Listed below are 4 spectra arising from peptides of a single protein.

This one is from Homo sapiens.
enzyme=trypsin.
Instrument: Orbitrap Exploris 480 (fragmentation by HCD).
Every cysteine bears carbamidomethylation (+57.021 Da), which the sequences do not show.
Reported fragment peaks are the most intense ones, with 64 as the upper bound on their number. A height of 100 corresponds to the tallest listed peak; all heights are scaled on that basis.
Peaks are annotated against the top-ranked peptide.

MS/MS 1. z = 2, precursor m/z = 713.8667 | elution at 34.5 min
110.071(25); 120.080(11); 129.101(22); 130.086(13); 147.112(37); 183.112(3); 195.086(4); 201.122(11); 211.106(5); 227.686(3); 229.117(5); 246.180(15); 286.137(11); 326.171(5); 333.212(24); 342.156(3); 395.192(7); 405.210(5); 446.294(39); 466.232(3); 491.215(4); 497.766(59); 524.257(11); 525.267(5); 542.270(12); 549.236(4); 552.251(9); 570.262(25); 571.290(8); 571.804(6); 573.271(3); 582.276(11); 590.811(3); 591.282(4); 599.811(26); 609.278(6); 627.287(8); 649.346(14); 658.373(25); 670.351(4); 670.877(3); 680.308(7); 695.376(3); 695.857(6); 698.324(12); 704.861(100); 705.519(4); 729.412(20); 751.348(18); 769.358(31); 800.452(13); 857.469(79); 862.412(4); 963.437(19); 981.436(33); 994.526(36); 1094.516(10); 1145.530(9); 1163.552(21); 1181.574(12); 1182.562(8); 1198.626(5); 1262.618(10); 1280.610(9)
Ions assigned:
- 704.86: parent-H2O 2+
- 857.47: y9
- 497.77: y10 2+
- 446.29: y4
- 147.11: y1
- 994.53: y10
- 981.44: b10
- 769.36: b8
- 599.81: y12 2+
- 110.07: immonium H
- 570.26: b5
- 658.37: y6
- 333.21: y3
- 129.10: y1-H2O
- 1163.55: b12-H2O
- 729.41: y7
- 963.44: b10-H2O
- 751.35: b8-H2O
- 246.18: y2
- 649.35: y13 2+
- 800.45: y8
- 130.09: y1-NH3
- 698.32: b7
- 542.27: a5
- 582.28: b12-H2O 2+
- 286.14: b3
- 120.08: immonium F
- 201.12: a2
- 1094.52: b11
- 1262.62: b13-H2O
- 552.25: b5-H2O
- 1280.61: b13
- 627.29: b6
- 680.31: b7-H2O
- 609.28: b6-H2O
- 1198.63: y12
- 211.11: b2-H2O
- 229.12: b2
- 326.17: internal PDI
- 591.28: b12 2+
- 195.09: internal HG
- 491.22: b10 2+
- 590.81: y12-H2O 2+
- 342.16: internal GFH
Possible peptides:
1. EVGFHGAAPDISVK (99%)

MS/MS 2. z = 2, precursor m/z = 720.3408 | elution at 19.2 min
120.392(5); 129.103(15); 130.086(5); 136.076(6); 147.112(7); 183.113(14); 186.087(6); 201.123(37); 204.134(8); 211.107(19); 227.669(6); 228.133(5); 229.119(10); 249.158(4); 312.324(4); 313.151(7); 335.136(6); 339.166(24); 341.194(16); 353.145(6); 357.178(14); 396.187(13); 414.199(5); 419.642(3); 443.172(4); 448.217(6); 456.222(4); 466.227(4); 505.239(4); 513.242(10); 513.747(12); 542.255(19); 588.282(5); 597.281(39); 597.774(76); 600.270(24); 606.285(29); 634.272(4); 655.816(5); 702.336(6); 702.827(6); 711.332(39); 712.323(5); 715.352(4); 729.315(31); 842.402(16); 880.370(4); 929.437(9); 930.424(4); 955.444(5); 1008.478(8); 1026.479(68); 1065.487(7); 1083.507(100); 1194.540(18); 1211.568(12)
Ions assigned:
- 1083.51: y11
- 597.77: y12-NH3 2+
- 1026.48: y10
- 711.33: parent-H2O 2+
- 597.28: y12-H2O 2+
- 201.12: a2
- 729.32: y7
- 606.29: y12 2+
- 339.17: b3-H2O
- 600.27: y6
- 542.26: y11 2+
- 211.11: b2-H2O
- 1194.54: y12-NH3
- 341.19: y3
- 842.40: y8
- 129.10: y1-H2O
- 357.18: b3
- 396.19: b4-H2O
- 1211.57: y12
- 513.75: y10 2+
- 229.12: b2
- 513.24: y5
- 929.44: y9
- 1008.48: y10-H2O
- 204.13: y2
- 147.11: y1
- 1065.49: y11-H2O
- 186.09: internal QG
- 130.09: y1-NH3
- 228.13: internal VQ
- 414.20: b4
- 655.82: y13 2+
- 456.22: y4
- 505.24: y10-NH3 2+
Possible peptides:
1. EVQGPSLESGDHGK (99%)

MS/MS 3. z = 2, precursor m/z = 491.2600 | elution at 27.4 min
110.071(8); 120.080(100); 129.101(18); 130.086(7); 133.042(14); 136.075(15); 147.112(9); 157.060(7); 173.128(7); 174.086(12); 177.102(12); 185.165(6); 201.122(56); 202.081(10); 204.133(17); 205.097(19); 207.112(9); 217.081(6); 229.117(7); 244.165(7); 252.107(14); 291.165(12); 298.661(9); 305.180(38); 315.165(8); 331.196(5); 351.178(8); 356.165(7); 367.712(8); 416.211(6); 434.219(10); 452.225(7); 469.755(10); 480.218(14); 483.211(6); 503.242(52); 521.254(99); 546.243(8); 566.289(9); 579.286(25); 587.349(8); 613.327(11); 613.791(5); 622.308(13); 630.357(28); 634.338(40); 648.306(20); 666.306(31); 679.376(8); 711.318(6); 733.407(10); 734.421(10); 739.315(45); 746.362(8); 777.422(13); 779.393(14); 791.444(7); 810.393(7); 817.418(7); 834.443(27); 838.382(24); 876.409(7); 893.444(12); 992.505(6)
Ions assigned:
- 120.08: immonium F
- 630.36: y6
- 834.44: y8
- 205.10: b2
- 129.10: y1-H2O
- 480.22: b5
- 777.42: y7
- 177.10: a2
- 613.33: y6-NH3
- 147.11: y1
- 244.17: y2
- 817.42: y8-NH3
- 452.23: a5
- 130.09: y1-NH3
- 331.20: y3
Possible peptides:
1. FGFGAK(+43.01)SPK (90%)

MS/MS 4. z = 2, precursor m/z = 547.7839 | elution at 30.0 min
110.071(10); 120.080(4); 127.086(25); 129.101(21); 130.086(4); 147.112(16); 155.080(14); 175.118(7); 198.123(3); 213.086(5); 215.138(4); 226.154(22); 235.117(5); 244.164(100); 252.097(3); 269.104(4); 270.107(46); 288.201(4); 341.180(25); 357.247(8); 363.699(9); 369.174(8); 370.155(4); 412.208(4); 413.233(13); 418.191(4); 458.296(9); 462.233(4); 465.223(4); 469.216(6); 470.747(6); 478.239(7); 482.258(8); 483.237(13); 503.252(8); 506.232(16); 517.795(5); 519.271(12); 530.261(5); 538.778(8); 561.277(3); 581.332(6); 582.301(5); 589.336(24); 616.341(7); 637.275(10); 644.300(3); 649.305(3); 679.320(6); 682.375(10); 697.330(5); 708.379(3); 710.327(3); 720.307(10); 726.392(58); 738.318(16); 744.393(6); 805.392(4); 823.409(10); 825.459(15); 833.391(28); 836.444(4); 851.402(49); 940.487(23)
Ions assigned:
- 244.16: y2
- 726.39: y6
- 851.40: b8
- 270.11: b3
- 833.39: b8-H2O
- 127.09: a2
- 341.18: a4
- 589.34: y5
- 940.49: y8
- 226.15: y2-H2O
- 129.10: y1-H2O
- 506.23: b5
- 147.11: y1
- 738.32: b7
- 825.46: y7
- 155.08: b2
- 413.23: y7 2+
- 483.24: internal HMTL
- 519.27: y9 2+
- 823.41: a8
- 637.28: b6
- 110.07: immonium H
- 720.31: b7-H2O
- 363.70: y6 2+
- 458.30: y4
- 357.25: y3
- 538.78: parent-H2O 2+
- 369.17: b4
- 478.24: a5
- 470.75: y8 2+
- 469.22: internal VHMT
- 213.09: internal PD
- 269.10: internal HM
- 130.09: y1-NH3
- 370.16: internal HMT
- 462.23: y8-NH3 2+
- 215.14: internal TL
- 710.33: a7
- 252.10: b3-H2O
- 708.38: y6-H2O
Possible peptides:
1. GPDVHMTLPK (99%)

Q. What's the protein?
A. Neuroblast differentiation-associated protein AHNAK (AHNAK, Q09666).